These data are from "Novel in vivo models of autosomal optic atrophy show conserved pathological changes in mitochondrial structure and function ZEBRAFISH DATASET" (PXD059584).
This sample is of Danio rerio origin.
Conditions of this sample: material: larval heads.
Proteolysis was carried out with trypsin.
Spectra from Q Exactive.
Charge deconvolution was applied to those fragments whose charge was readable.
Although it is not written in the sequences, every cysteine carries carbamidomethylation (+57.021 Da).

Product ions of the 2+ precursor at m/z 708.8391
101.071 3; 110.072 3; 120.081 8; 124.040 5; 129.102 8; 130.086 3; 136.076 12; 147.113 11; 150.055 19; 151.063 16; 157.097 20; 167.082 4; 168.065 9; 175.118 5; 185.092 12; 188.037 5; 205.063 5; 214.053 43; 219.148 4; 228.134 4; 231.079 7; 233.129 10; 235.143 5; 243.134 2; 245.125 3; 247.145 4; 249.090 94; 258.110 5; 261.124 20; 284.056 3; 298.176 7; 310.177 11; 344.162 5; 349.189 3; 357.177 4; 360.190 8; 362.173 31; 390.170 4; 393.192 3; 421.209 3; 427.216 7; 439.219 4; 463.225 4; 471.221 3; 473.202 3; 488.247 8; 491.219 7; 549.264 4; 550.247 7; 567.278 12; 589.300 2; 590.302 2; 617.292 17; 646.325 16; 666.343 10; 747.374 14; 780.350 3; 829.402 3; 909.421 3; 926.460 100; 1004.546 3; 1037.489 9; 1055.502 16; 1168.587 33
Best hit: TM(ox)LEPYVQEYK
Certainty: 99%
Precursor error: -0.4 ppm | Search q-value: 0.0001 | Protein match: Apolipoprotein A-Ib (apoa1b, A0A0R4IKF0) | Protein positions: 199-209 | Species: Danio rerio | Measured neutral mass: 1415.664 Da | Stretches of unproven order: T1-M2
Fragment assignments: imm(Q) at 101.071, y1-H2O at 129.102, y1-NH3 at 130.086, imm(Y) at 136.076, y1 at 147.113, b2-CH4SO at 185.092, internal-VQ at 228.134, b2-H2O at 231.079, internal-LE at 243.134, b2 at 249.090, internal-QE at 258.110, internal-M(ox)L at 261.124, b3-CH4SO at 298.176, y2 at 310.177, b3-H2O at 344.162, internal-VQE at 357.177, internal-PYV at 360.190, b3 at 362.173, internal-M(ox)LE at 390.170, y3-H2O at 421.209, b4-CH4SO at 427.216, y3 at 439.219, a4 at 463.225, b4-H2O at 473.202, internal-PYVQ at 488.247, b4 at 491.219, y4-H2O at 549.264, y4-NH3 at 550.247, y4 at 567.278, internal-PYVQE at 617.292, y5 at 666.343, internal-PYVQEY at 780.350, y6 at 829.402, y7 at 926.460, y8-H2O at 1037.489, y8 at 1055.502, y9 at 1168.587